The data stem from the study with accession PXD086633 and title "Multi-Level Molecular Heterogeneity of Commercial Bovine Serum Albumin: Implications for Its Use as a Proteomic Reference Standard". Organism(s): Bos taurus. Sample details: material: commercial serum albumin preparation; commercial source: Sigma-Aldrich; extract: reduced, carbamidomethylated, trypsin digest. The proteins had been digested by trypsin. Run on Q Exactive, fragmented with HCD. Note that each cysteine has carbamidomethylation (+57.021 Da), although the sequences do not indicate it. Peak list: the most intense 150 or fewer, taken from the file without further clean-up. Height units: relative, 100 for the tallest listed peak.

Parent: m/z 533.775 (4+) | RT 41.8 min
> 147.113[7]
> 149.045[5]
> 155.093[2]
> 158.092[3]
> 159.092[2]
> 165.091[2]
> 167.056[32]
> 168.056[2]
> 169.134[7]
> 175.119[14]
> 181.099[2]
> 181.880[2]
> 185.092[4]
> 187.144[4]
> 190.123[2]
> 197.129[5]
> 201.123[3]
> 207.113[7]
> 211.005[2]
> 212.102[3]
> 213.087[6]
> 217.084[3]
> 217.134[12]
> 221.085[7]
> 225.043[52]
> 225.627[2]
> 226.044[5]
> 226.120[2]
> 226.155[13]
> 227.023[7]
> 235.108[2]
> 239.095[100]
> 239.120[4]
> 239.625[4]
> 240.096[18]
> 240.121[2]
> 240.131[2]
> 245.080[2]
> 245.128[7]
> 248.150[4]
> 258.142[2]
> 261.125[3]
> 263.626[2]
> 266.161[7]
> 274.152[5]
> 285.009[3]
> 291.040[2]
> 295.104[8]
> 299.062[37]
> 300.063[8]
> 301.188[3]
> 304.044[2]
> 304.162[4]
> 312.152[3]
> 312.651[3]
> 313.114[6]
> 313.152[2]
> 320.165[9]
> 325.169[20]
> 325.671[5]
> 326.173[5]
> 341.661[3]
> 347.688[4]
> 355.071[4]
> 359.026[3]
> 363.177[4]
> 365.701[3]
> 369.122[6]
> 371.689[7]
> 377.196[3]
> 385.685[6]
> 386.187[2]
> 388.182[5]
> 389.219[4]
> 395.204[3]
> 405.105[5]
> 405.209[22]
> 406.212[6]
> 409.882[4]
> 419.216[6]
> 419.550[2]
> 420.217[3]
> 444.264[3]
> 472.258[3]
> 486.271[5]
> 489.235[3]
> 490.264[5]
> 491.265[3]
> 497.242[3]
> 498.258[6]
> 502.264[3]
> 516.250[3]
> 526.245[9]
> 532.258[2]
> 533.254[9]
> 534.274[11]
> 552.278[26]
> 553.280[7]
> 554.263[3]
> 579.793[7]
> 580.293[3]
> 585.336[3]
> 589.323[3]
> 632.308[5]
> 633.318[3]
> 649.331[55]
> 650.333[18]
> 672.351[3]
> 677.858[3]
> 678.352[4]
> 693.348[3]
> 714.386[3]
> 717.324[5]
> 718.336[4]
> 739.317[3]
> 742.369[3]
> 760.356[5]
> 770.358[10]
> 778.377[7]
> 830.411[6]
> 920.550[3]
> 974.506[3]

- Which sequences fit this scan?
  1. HKEMPFPKYPVEPFTER: confident

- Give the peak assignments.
  158.092 y1-NH3+, 175.119 y1+, 248.150 b2-H2O+, 263.626 b4++, 266.161 b2+, 304.162 y2+, 312.152 b5++, 325.169 y5++, 325.671 y5++ isotope, 326.173 internal PVE, 377.196 b3-H2O+, 385.685 b6++, 386.187 b6++ isotope, 388.182 y3-NH3+, 389.219 internal PKY, 395.204 b3+, 405.209 y3+, 406.212 y3+ isotope, 419.216 b10+++, 419.550 b10+++ isotope, 486.271 internal PKYP, 489.235 internal YPVE, 498.258 b8++, 526.245 b4+, 552.278 y4+, 553.280 y4+ isotope, 579.793 b9++, 580.293 b9++ isotope, 585.336 internal PKYPV, 632.308 y5-NH3+, 649.331 y5+, 650.333 y5+ isotope, 677.858 b11++, 714.386 internal PKYPVE, 742.369 b12++, 778.377 y6+

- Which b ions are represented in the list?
  b2, b3, b4, b5, b6, b8, b9, b10, b11 and b12.

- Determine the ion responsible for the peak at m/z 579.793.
  The m/z 579.793 peak is b9++, meaning the first 9 residues (HKEMPFPKY), charge 2+.

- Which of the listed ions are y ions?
  y1, y2, y3, y4, y5 and y6.